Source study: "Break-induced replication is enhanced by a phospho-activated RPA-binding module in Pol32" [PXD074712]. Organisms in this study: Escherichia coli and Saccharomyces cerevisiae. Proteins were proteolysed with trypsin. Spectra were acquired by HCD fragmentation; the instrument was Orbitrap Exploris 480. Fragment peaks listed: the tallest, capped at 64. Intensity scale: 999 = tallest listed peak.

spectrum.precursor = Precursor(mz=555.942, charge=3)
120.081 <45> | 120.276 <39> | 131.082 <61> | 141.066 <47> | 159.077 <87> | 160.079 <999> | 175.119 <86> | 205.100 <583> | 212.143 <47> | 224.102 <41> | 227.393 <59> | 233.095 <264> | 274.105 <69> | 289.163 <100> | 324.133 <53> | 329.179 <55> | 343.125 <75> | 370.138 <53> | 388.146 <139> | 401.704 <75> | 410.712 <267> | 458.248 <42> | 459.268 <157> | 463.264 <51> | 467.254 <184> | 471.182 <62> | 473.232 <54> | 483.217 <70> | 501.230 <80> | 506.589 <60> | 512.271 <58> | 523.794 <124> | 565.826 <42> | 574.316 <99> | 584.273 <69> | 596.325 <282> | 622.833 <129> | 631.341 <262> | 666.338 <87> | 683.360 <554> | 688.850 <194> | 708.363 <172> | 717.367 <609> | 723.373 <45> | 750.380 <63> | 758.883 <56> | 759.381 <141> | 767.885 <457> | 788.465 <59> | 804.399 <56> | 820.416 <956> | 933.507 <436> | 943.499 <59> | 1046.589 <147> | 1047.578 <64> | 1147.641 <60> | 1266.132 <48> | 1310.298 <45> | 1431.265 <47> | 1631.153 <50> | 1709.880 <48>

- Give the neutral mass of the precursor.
  Take the m/z, subtract 1.00728, multiply what remains by 3, and you get 1664.804 Da.

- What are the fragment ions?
  131.082 = int. TG-CO, 141.066 = int. TG-H2O, 159.077 = int. TG, 175.119 = y1, 205.100 = a2, 233.095 = b2, 274.105 = int. TGD, 289.163 = y2, 329.179 = int. NTL, 388.146 = int. TGDN, 401.704 = y7-H2O 2+, 410.712 = y7 2+, 458.248 = y8-H2O 2+, 459.268 = y4, 467.254 = y8 2+, 523.794 = y9 2+, 574.316 = y10 2+, 596.325 = y5, 622.833 = y11-NH3 2+, 631.341 = y11 2+, 666.338 = y6-NH3, 683.360 = y6, 688.850 = y12 2+, 708.363 = y13-H2O 2+, 717.367 = y13 2+, 758.883 = y14-H2O 2+, 759.381 = y14-NH3 2+, 767.885 = y14 2+, 820.416 = y7, 933.507 = y8, 1046.589 = y9, 1147.641 = y10

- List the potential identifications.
  MTGDNTLIHSHGINR
Confidence: 99%

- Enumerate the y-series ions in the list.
  y1, y2, y4, y5, y6, y7, y8, y9, y10, y11, y12, y13 and y14.

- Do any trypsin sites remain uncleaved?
  Missed sites: 0.

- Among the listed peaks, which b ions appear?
  b2.